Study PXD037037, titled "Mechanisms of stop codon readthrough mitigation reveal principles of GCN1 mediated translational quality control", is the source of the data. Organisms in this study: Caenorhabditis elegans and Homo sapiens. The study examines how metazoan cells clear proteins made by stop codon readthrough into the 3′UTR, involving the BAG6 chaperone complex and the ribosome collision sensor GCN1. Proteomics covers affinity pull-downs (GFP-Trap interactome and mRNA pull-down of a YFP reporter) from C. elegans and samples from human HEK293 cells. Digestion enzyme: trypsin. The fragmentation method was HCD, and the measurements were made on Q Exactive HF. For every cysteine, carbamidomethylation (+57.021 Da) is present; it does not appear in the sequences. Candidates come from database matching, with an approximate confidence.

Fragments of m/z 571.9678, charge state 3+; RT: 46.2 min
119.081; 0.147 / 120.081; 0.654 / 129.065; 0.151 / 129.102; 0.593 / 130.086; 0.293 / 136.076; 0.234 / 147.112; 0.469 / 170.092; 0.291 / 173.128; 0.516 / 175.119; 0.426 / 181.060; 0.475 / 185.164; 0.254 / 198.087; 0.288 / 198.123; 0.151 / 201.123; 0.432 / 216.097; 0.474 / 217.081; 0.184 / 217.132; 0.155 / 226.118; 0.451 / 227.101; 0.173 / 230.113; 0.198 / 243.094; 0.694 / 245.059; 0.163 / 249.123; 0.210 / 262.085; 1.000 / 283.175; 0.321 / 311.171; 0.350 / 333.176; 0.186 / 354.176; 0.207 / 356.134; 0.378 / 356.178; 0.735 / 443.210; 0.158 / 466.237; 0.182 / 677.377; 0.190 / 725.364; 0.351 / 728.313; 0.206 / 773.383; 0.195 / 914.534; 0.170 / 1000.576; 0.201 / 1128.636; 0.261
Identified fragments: 262.09 = b2, 129.10 = y1-H2O, 147.11 = y1, 130.09 = y1-NH3, 198.09 = b2-CH4SO, 1128.64 = y10, 354.18 = int(PQQ), 1000.58 = y9, 677.38 = y12(2+), 333.18 = y3, 245.06 = b2-NH3
Top candidate: NM(+15.99)VPQQALVIRN(+0.98)GEK
Certainty: fairly confident, 85%
Elemental formula: C72H124N22O24S
Theoretical neutral mass: 1712.8880 Da
Explained intensity: 29%
Bonds covered: 6 of 14
Protein: Sodium/potassium-transporting ATPase subunit alpha-1 (ATP1A1, P05023)
Measured neutral mass: 1712.882 Da